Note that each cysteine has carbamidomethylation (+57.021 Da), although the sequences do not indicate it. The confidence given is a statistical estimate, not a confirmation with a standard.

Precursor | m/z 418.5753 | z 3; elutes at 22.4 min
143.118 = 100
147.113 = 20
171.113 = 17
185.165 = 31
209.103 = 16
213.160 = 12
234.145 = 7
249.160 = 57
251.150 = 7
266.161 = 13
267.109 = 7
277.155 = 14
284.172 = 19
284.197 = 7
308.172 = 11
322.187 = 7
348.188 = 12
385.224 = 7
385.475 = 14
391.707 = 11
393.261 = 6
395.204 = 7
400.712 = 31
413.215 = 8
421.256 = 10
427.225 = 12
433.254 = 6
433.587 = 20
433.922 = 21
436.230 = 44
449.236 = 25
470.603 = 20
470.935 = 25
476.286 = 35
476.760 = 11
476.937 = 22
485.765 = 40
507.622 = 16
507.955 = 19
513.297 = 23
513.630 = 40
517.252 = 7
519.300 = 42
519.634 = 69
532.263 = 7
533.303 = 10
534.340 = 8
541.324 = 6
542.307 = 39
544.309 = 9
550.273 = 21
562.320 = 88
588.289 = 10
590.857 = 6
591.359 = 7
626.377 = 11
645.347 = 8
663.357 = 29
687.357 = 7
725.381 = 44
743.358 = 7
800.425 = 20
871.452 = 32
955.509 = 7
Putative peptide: GLLVAHLHEHK
Confidence: 99%
Alternative assignments: n/a
Mods: none | Elemental formula: C57H92N18O14 | Theoretical neutral mass: 1252.7040 Da | Precursor mass error: +0.0 ppm | Matched intensity: 40% | Residues the ladder does not order: G1-L2
Identified fragments: 143.12 -> a2 | 147.11 -> y1 | 171.11 -> b2 | 266.16 -> y2-H2O | 284.17 -> y2 | 284.20 -> b3 | 308.17 -> internal VAH | 322.19 -> internal AHL | 391.71 -> y6-H2O²⁺ | 395.20 -> y3-H2O | 400.71 -> y6²⁺ | 413.22 -> y3 | 421.26 -> b8²⁺ | 427.23 -> y7-H2O²⁺ | 436.23 -> y7²⁺ | 476.76 -> y8-H2O²⁺ | 485.77 -> y8²⁺ | 517.25 -> internal HLHE | 532.26 -> y4-H2O | 533.30 -> y9-H2O²⁺ | 542.31 -> y9²⁺ | 550.27 -> y4 | 591.36 -> b6 | 645.35 -> y5-H2O | 663.36 -> y5 | 871.45 -> y7

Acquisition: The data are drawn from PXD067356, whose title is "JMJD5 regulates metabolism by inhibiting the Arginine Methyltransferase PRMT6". Organisms in this study: Homo sapiens and Mus musculus. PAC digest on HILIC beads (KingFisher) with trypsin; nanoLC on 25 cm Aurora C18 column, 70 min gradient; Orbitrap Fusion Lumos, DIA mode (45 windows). Sample details: genotype: JMJD5 catalytically dead mutant. The protein sample was treated with trypsin for digestion. The spectra come from Orbitrap Fusion Lumos, and fragmentation was by HCD.